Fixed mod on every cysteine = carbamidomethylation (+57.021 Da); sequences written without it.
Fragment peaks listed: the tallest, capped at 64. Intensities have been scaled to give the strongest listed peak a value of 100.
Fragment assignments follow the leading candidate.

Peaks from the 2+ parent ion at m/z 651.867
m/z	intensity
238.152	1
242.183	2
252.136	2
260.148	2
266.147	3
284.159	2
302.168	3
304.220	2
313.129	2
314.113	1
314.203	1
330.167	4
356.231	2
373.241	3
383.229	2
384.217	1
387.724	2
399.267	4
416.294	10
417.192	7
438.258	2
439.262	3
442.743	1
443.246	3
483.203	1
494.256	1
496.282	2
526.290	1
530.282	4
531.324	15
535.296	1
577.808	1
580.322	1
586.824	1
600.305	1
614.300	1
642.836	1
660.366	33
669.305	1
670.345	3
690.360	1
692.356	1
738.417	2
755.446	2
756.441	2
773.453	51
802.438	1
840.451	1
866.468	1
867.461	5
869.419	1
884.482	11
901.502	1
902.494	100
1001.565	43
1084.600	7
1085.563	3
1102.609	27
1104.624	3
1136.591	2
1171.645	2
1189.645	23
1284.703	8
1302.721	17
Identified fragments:
284.159 b3-H2O
302.168 b3
330.167 internal TVE
383.229 b4-H2O
399.267 y3-NH3
416.294 y3
442.743 y7-H2O(2+)
443.246 internal TVEL
530.282 b5
531.324 y4
660.366 y5
755.446 y6-H2O
773.453 y6
869.419 b8-H2O
884.482 y7-H2O
902.494 y7
1001.565 y8
1084.600 y9-H2O
1102.609 y9
1171.645 y10-H2O
1189.645 y10
1302.721 precursor
Assignment: ISTVELEDLKR, 99%
Formula: C56H99N15O20
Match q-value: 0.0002
Observed mass: 1301.719 Da

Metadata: This one is from Mus musculus. Conditions of this sample: material: sperm from caudal epididymis; time: 8 weeks old; multiplexed genotypes: Tmem232 knockout and wild type. The peptides come from proteins digested with trypsin. The mass spectrometer was timsTOF Pro. Peaks come from MaxQuant's processed lists, in which most multiply charged fragments are given as 1+.